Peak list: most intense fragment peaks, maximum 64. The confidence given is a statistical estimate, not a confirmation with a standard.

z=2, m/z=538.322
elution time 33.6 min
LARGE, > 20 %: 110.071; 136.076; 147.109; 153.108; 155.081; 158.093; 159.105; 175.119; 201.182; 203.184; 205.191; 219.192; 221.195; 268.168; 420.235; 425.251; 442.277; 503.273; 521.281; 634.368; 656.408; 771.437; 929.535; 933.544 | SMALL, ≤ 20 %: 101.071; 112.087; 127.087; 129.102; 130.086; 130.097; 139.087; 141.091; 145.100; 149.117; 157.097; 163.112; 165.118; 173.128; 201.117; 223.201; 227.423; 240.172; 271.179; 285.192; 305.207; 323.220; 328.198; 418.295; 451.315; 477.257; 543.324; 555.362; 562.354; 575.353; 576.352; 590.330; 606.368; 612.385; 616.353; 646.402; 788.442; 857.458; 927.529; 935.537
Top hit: [iTRAQ8plex]-DTLPGLR
Estimated confidence: high
Bond coverage: 5 of 6; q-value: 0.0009; Stretches of unproven order: P4-G5
Fragment annotation: y(1) (175.119) | y(4) (442.277) | y(5) (555.362) | y(6) (656.408) | b(1) (420.235) | b(2) (521.281) | b(3) (634.368) | b(5) (788.442) | y(1)-NH3 (158.093) | y(2)-NH3 (271.179) | y(3)-NH3 (328.198) | y(4)-NH3 (425.251) | b(2)-H2O (503.273) | b(3)-H2O (616.353) | a(3) (606.368) | Imm-R-NH3 (112.087)

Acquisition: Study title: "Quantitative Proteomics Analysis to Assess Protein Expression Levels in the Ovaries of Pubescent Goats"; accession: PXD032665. The sample comes from Capra hircus. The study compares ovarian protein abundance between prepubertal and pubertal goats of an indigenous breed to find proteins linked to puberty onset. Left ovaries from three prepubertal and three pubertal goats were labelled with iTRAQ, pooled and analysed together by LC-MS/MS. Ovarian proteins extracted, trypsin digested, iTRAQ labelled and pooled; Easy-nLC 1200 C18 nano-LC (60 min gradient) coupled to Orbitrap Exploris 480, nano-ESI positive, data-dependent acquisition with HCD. Proteolysis was carried out with trypsin.